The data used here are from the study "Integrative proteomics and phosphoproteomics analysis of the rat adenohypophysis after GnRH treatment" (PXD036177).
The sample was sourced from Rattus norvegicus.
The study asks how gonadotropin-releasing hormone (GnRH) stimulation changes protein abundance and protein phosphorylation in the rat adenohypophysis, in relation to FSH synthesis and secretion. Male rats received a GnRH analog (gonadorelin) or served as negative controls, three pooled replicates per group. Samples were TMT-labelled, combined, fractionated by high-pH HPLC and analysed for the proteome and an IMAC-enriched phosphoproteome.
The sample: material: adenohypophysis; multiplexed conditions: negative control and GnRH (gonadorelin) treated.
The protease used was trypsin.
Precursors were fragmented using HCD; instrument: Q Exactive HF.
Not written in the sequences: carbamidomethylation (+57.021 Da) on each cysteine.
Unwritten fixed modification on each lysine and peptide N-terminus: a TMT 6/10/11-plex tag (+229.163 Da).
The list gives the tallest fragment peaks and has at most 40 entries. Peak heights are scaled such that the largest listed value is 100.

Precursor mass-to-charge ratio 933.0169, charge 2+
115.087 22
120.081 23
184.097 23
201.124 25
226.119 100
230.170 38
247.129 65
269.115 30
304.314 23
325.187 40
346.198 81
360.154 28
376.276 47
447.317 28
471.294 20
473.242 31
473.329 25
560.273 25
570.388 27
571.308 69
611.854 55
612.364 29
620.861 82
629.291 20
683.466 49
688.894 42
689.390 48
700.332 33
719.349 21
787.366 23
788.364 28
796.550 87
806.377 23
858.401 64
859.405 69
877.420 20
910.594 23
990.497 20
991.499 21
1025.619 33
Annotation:
796.550 b5
683.466 b4
230.170 tag ion
1025.619 b7
269.115 y2
570.388 b3
910.594 b6
Rank 1: VLQLINDNTATALSY - good
Modifications: only the fixed ones
Molecular formula: C80[13C]4H138N19[15N]O27
Calculated mass: 1864.0145 Da
Mass error: +2.6 ppm
Matched intensity: 18%
Species: Rattus norvegicus
Termini: one end was not made by the enzyme
Residues the ladder does not order: V1-Q3, N8-L13, S14-Y15